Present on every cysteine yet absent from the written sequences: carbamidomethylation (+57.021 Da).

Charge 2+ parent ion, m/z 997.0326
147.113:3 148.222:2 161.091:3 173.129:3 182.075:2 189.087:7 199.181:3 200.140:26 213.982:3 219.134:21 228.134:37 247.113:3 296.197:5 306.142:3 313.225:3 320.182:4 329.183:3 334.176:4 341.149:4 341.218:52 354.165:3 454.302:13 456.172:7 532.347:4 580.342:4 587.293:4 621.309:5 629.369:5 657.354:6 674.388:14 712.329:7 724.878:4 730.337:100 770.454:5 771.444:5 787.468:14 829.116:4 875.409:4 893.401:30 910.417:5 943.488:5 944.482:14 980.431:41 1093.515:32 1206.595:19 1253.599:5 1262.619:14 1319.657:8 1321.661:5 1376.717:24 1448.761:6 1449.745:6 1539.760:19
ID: NILLYGLLISYPQDDQK (99%)
Modifications: none
Formula: C92H145N21O28
Calculated monoisotopic mass: 1992.0568 Da
Precursor error: -3.1 ppm
Explained intensity: 71%
From protein: D-ribitol-5-phosphate cytidylyltransferase (CRPPA, A4D126)
Location: 405-421
Order not shown by the fragments: N1-I2, P12-Q16
Identified fragments:
147.113 → y1
730.337 → y6
893.401 → y7
980.431 → y8
1093.515 → y9
1206.595 → y10
1376.717 → y12
1539.760 → y13
228.134 → b2
341.218 → b3
454.302 → b4
674.388 → b6
787.468 → b7
712.329 → y6-H2O
657.354 → b6-NH3
200.140 → a2
313.225 → a3
334.176 → internal-LYG
456.172 → internal-PQDD

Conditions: Species: Homo sapiens. Conditions of this sample: run type: fraction series; strain: Hep3B; material: cells; health: hepatocellular carcinoma; method: Q Exactive, data-dependent LC-MS/MS; fraction: fraction 20. The fragments were produced by HCD.